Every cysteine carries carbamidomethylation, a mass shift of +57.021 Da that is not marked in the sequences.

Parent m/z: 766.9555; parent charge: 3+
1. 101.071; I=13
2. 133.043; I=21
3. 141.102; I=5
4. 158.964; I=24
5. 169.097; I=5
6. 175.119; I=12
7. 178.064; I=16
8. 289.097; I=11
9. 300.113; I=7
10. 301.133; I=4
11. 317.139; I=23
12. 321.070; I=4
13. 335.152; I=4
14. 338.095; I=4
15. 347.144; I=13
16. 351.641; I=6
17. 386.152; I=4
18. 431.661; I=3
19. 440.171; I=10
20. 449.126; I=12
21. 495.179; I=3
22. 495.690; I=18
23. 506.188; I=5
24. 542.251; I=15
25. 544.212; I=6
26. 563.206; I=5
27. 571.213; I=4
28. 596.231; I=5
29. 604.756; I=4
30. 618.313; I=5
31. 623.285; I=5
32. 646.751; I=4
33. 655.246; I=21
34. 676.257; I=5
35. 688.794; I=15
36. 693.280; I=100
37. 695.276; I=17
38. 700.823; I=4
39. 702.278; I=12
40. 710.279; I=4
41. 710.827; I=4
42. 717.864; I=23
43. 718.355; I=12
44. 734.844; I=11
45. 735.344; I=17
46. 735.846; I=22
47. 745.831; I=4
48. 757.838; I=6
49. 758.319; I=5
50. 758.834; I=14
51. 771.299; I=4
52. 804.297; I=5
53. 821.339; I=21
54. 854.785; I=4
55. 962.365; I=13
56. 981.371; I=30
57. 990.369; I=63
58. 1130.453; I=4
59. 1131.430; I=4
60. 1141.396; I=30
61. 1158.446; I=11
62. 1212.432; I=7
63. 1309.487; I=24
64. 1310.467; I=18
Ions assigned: 101.071 immonium Q; 133.043 a_1; 141.102 int. PA-CO; 169.097 int. PA; 175.119 y_1; 289.097 int. QC; 300.113 b_2-NH3; 317.139 b_2; 321.070 int. CC; 335.152 y_2; 347.144 y_5 2+; 351.641 b_5 2+; 386.152 int. PQC; 431.661 b_6 2+; 449.126 int. QCC; 495.179 y_3; 495.690 b_7 2+; 542.251 b_4; 544.212 b_8 2+; 571.213 y_8 2+; 596.231 y_4; 655.246 y_10 2+; 676.257 y_5-NH3; 693.280 y_5; 702.278 b_5; 710.279 y_11-H2O 2+; 804.297 y_6-NH3; 821.339 y_6; 981.371 y_7; 990.369 b_7; 1141.396 y_8; 1158.446 b_9; 1212.432 y_9; 1309.487 y_10
Match: CRPQCCQPACCQPTCCR
Probability: 99%
Lower-ranked matches: none
Modified residues: only the fixed ones | Elemental formula: C84H139N33O29S7 | Precursor error: -0.6 ppm | Bond coverage: 14 of 16 | Source protein: Keratin-associated protein 4-9 (KRTAP4-9, Q9BYQ8) | Residues: 90-106 | Neutral mass: 2297.845 Da

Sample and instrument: Taxon: Homo sapiens. MS/MS fragmentation: HCD.